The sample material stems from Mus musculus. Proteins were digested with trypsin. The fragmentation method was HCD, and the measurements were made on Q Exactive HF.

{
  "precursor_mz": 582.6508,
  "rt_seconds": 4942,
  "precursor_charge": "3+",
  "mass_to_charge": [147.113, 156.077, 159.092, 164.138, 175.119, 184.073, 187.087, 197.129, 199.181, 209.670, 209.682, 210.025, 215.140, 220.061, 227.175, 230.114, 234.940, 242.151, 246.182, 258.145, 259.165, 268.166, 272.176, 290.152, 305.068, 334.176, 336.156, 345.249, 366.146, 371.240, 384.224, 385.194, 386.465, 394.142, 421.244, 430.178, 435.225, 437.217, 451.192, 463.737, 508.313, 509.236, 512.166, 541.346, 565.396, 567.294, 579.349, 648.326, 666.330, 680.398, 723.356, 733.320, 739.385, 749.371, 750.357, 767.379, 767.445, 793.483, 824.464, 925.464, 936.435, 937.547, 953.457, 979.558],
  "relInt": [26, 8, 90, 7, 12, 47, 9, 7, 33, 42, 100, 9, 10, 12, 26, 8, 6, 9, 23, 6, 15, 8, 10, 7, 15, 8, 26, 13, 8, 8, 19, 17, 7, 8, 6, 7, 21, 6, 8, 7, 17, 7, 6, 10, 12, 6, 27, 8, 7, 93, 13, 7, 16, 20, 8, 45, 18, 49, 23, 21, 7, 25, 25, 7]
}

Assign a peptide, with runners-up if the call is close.
NNRPPSTWLTAYVVK
Assignment confidence: confident

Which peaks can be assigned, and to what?
147.113 → y1
159.092 → imm. W
197.129 → LT-H2O internal
215.140 → LT internal
246.182 → y2
290.152 → b5++
334.176 → AYV internal
336.156 → TAY internal
345.249 → y3
385.194 → b3
435.225 → TAYV internal
508.313 → y4
579.349 → y5
648.326 → b6-H2O
666.330 → b6
680.398 → y6
739.385 → a7
749.371 → b7-H2O
750.357 → b7-NH3
767.379 → b7
793.483 → y7
925.464 → a8
936.435 → b8-NH3
953.457 → b8
979.558 → y8

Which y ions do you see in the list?
y1, y2, y3, y4, y5, y6, y7 and y8.